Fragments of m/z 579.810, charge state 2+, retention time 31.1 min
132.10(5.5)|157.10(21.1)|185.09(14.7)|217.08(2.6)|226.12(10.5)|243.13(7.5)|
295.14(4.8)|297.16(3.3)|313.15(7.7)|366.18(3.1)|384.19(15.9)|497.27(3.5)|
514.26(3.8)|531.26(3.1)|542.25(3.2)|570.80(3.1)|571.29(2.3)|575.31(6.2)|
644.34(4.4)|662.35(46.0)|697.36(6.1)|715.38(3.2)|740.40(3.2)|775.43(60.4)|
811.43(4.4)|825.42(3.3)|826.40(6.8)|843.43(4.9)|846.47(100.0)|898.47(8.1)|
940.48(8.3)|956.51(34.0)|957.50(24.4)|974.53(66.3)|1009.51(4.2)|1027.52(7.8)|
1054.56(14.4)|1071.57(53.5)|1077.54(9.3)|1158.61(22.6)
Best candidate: SPQAISRASEL
Estimated probability: 0.99
Mods: none | Elemental formula: C48H83N15O18 | Protein's organism: Homo sapiens | Neutral mass: 1157.605 Da
Matched peaks: 132.10 y(1), 157.10 a(2), 185.09 b(2), 217.08 internal SE, 226.12 internal PQ, 243.13 y(2)-H2O, 295.14 b(3)-H2O, 297.16 internal PQA, 313.15 b(3), 366.18 b(4)-H2O, 384.19 b(4), 497.27 b(5), 514.26 b(10)^2+, 570.80 precursor-H2O^2+, 571.29 precursor-NH3^2+, 575.31 y(5), 644.34 y(6)-H2O, 662.35 y(6), 740.40 b(7), 775.43 y(7), 811.43 b(8), 846.47 y(8), 898.47 b(9), 956.51 y(9)-H2O, 957.50 y(9)-NH3, 974.53 y(9), 1009.51 b(10)-H2O, 1027.52 b(10), 1054.56 y(10)-NH3, 1071.57 y(10), 1158.61 precursor

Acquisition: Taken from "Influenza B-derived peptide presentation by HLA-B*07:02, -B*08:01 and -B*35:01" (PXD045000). The sample originates from Homo sapiens. Sample conditions: strain: C1R.B*07:02; material: B-lymphoblastoid cells; genotype: transfected with HLA-B*07:02; treatment: uninfected; extract: HLA class I peptides immunopurified with W6/32 antibody; fraction: pool 2. Digestion protocol: none (no protease). The data come from Q Exactive.